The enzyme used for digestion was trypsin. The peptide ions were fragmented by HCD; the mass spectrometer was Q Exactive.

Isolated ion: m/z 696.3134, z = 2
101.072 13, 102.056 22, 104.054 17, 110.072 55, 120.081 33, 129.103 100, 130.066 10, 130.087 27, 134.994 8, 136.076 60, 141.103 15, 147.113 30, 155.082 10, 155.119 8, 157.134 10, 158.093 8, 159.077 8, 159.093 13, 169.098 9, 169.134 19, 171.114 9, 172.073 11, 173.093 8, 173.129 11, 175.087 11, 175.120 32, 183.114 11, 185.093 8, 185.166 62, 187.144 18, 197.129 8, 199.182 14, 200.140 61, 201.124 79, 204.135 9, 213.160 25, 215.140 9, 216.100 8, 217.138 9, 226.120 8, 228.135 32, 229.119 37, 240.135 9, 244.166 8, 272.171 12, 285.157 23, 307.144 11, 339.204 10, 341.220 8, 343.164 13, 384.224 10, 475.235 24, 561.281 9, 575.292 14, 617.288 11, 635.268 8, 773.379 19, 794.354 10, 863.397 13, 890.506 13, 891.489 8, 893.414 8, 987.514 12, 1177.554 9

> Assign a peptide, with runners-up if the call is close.
DINWVEC(cam)PAC(cam)K (prob. 99%)

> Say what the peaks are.
mz,ion
129.10,y1-H2O
201.12,a2
229.12,b2
147.11,y1
130.09,y1-NH3
475.24,y4
102.06,imm E
159.09,imm W
343.16,b3
307.14,y2
635.27,y5

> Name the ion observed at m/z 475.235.
The ion y4 accounts for m/z 475.235: the last 4 residues (PACK), charge 1+.

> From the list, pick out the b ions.
b2 and b3.

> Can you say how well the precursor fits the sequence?
Error +8.1 ppm vs. calculated m/z 696.3078.